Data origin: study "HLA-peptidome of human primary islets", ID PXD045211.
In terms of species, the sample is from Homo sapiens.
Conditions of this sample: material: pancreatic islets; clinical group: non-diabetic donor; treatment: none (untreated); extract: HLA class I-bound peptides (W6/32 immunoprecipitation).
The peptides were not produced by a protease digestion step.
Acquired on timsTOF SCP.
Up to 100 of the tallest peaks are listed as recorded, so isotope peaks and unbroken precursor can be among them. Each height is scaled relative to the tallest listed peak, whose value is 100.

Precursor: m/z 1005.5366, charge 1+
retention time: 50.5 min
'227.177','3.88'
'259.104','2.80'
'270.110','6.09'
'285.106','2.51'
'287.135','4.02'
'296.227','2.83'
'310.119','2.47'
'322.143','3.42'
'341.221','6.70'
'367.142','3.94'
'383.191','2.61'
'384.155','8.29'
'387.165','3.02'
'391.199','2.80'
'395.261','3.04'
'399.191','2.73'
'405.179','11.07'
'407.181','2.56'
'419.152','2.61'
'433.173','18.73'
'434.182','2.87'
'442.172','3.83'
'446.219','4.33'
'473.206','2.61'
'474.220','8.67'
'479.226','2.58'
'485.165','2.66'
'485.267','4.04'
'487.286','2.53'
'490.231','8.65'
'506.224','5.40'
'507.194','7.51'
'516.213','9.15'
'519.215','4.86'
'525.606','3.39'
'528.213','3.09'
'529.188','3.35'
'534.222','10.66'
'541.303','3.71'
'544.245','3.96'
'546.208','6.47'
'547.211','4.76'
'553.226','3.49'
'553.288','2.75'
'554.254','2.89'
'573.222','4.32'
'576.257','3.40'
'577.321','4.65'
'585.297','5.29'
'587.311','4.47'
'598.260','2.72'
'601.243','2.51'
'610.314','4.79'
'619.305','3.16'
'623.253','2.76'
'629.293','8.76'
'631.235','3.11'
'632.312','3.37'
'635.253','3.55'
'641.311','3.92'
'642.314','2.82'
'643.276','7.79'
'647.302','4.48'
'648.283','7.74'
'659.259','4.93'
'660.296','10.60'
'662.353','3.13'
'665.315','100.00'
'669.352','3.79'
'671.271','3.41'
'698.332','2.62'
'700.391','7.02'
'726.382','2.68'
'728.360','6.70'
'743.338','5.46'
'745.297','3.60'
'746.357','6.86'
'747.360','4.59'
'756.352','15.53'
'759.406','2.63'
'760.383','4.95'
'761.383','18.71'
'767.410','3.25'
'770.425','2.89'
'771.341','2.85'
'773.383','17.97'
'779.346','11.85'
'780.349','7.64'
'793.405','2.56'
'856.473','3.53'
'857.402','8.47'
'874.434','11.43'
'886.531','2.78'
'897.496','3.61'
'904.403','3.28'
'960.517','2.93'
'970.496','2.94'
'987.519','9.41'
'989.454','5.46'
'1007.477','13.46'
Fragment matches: [(665.32, "y6"), (779.35, "y7"), (227.18, "b2"), (341.22, "b3"), (553.29, "b5"), (610.31, "b6"), (773.38, "b7"), (874.43, "b8"), (647.30, "y6-H2O"), (756.35, "b7-NH3"), (857.40, "b8-NH3"), (987.52, "precursor-H2O"), (270.11, "int. PDG"), (322.14, "int. GYT"), (384.16, "int. NPDG"), (433.17, "int. PDGY"), (534.22, "int. PDGYT"), (434.18, "int. PDGY M+1"), (780.35, "y7 M+1")]
Ranking:
* ILNPDGYTL - 99%
Modifications: none; Molecular formula: C46H72N10O15; Calculated mass: 1004.5179 Da; Matched intensity: 41%; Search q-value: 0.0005; Organism: Homo sapiens; Observed mass: 1004.529 Da; Order not shown by the fragments: P4-D5